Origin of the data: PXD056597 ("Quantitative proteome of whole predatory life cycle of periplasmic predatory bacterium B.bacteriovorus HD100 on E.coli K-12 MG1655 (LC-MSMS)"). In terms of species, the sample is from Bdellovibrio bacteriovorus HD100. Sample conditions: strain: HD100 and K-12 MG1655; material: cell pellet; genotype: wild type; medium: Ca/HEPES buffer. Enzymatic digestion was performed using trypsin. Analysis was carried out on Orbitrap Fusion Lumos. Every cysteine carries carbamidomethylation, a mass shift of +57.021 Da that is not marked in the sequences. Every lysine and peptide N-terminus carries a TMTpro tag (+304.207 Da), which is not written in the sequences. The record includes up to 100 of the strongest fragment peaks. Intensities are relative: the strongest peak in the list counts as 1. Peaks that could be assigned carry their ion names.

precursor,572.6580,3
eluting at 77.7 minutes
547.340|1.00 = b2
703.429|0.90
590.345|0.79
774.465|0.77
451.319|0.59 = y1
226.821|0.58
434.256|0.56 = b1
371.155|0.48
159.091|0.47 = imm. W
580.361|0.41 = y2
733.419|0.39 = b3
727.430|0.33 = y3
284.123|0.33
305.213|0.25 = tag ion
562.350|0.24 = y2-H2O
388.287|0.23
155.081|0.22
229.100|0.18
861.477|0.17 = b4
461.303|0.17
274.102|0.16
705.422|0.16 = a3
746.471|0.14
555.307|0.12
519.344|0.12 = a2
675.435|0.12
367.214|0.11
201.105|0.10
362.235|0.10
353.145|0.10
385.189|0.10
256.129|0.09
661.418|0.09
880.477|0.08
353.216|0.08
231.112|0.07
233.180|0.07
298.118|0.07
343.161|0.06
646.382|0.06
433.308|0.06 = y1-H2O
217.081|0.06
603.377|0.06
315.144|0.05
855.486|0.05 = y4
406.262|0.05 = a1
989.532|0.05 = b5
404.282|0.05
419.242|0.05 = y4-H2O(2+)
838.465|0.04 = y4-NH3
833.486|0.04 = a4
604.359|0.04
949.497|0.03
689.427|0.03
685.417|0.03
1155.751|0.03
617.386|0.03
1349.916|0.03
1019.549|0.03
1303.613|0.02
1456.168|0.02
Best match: ELWQQFEK
Est. probability: 99%
PTMs: only the fixed ones
Molecular formula: C68[13C]14H124N14[15N]4O21
Monoisotopic mass: 1714.9540 Da
Explained intensity: 42%
Bonds covered: 7 of 7
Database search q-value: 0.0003
Protein: Shikimate synthase (aroK, Q6MHP6)
Location: 290-297
Species: Bdellovibrio bacteriovorus
Neutral mass: 1714.952 Da